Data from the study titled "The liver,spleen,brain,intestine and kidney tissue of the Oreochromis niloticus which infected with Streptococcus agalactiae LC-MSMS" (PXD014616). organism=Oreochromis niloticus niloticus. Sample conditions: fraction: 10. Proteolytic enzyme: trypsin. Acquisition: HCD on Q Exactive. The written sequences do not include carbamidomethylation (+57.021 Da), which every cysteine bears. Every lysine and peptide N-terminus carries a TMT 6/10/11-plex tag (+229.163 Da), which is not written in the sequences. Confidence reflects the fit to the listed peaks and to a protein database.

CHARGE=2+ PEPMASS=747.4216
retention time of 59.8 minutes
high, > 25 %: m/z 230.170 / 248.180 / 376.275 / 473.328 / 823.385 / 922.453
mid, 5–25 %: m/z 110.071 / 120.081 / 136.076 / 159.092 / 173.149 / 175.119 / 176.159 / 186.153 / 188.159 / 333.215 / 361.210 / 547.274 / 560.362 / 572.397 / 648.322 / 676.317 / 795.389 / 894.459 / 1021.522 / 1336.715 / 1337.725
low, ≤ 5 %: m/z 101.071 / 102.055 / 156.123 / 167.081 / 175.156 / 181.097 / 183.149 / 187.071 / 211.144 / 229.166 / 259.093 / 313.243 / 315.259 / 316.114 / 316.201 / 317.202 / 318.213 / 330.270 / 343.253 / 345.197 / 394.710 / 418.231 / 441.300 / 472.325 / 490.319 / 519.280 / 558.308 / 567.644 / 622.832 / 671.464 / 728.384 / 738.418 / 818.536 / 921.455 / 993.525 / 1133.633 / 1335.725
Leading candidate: MGEEFVVPK (0.99)
Molecular formula: C63[13C]8H114N12[15N]2O18S; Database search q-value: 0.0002; Protein match: Wiskott-Aldrich syndrome protein family member (WASF2, I3J1P8); Taxon: Oreochromis niloticus
Assigned peaks:
| m/z | ion |
|---|---|
| 102.055 | immonium E |
| 120.081 | immonium F |
| 187.071 | internal GE |
| 230.170 | tag ion |
| 259.093 | internal EE |
| 316.114 | internal GEE |
| 333.215 | a1+ |
| 361.210 | b1+ |
| 376.275 | y1+ |
| 418.231 | b2+ |
| 473.328 | y2+ |
| 519.280 | a3+ |
| 547.274 | b3+ |
| 572.397 | y3+ |
| 648.322 | a4+ |
| 671.464 | y4+ |
| 676.317 | b4+ |
| 738.418 | prec-H2O++ |
| 795.389 | a5+ |
| 818.536 | y5+ |
| 823.385 | b5+ |
| 894.459 | a6+ |
| 922.453 | b6+ |
| 993.525 | a7+ |
| 1021.522 | b7+ |
| 1133.633 | y8+ |